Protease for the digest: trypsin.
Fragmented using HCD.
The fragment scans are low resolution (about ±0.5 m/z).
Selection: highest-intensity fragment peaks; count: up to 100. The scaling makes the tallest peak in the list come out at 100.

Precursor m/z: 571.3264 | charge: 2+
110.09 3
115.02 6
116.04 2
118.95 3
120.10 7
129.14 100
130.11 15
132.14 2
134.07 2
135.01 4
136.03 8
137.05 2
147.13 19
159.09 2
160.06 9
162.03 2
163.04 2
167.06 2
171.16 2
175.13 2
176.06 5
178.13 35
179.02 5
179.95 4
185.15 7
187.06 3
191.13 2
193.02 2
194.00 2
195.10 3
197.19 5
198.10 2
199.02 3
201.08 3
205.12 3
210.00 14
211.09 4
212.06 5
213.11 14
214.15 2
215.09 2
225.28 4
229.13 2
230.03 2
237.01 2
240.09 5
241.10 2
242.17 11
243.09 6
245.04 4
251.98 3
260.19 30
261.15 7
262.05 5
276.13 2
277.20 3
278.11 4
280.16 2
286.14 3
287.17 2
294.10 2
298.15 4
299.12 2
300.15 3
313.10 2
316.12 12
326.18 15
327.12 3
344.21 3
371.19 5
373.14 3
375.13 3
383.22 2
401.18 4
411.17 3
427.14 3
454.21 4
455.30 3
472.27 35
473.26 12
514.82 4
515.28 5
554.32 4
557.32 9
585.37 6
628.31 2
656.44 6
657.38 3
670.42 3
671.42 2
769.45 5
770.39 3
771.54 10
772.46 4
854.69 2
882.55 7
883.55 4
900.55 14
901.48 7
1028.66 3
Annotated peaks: 147.13 = y1; 260.19 = y2; 472.27 = y4; 585.37 = y5; 656.44 = y6; 771.54 = y7; 900.55 = y8; 1028.66 = y9; 242.17 = b2; 371.19 = b3; 557.32 = b5; 670.42 = b6; 129.14 = y1-H2O; 473.26 = y4 isotope; 657.38 = y6 isotope; 772.46 = y7 isotope; 901.48 = y8 isotope
Call: LKEDALPDLK
Confidence: 99%
Elemental formula: C51H88N12O17 | Mass error: -0.7 ppm | Intensity explained: 43% | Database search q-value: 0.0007 | Measured neutral mass: 1140.638 Da | Termini: one end was not made by the enzyme